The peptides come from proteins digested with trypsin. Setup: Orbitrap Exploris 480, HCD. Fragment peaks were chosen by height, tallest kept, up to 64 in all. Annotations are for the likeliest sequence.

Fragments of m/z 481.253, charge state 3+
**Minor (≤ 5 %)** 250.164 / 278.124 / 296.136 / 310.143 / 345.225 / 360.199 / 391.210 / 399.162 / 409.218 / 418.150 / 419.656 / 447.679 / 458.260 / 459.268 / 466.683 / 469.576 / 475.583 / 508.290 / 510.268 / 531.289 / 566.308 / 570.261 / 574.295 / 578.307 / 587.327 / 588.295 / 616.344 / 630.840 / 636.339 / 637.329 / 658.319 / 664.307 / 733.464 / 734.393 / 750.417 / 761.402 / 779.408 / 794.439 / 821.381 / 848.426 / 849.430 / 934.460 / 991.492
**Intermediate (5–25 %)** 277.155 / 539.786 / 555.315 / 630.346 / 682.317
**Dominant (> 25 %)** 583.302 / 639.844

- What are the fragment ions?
  345.225 is y3 +LGR, 508.290 is y4 +Y, 637.329 is y5 +E, 750.417 is y6 +I, 539.786 is y9++ +DGR, 583.302 is y10++ +S, 639.844 is y11++ +L, 277.155 is b2 +YL, 934.460 is b8, 574.295 is y10-H2O++, 630.840 is y11-H2O++, 475.583 is parent-NH3+++

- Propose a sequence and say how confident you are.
  YLSDGRIEYLGR (confidence 99%)

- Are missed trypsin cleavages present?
  The sequence shows 1: after R6.